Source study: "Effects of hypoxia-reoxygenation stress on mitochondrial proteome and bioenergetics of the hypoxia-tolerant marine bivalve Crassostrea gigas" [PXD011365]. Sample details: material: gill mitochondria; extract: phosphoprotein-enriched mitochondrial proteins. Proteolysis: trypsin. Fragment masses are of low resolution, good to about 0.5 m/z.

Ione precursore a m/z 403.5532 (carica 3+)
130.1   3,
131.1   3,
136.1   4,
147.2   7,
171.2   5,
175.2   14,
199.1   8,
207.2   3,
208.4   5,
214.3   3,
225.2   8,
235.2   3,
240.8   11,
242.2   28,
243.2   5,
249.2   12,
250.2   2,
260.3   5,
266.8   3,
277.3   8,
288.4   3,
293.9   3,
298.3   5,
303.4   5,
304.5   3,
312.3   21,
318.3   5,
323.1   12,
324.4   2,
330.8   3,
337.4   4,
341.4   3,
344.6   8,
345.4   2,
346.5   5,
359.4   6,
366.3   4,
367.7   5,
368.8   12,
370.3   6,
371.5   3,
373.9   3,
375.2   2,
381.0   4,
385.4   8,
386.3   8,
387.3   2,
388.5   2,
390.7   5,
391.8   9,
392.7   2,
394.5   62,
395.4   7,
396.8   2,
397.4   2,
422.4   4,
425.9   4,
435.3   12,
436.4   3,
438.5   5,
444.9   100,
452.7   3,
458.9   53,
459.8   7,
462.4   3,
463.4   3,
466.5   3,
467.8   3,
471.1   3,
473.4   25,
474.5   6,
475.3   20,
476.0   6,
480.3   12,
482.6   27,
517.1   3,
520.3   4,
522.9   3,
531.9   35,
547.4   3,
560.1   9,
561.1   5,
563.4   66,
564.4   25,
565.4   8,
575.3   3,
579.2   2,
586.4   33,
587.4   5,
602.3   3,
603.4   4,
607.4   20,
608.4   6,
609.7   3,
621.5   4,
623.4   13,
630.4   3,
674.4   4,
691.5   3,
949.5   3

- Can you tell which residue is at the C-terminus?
  That is lysine (K).

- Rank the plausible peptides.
  HVEPC[Carbamidomethyl]LNVIK, 0.99

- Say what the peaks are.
  147.2 [y1] | 260.3 [y2] | 359.4 [y3] | 473.4 [y4] | 586.4 [y5] | 366.3 [b3] | 623.4 [b5] | 312.3 [b5(2+)] | 368.8 [b6(2+)] | 949.5 [b8] | 475.3 [b8(2+)] | 531.9 [b9(2+)] | 242.2 [y2-H2O] | 435.3 [a4] | 474.5 [y4 13C] | 587.4 [y5 13C]

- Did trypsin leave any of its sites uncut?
  Missed cleavages: none.

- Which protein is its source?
  Sema domain-containing protein (A0A8W8LTF4), residues 1724 to 1733 (shared; other genes: 1).

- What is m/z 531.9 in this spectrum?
  The peak at m/z 531.9 is the ion b9(2+), which here means the first 9 residues (HVEPCLNVI), charge 2+.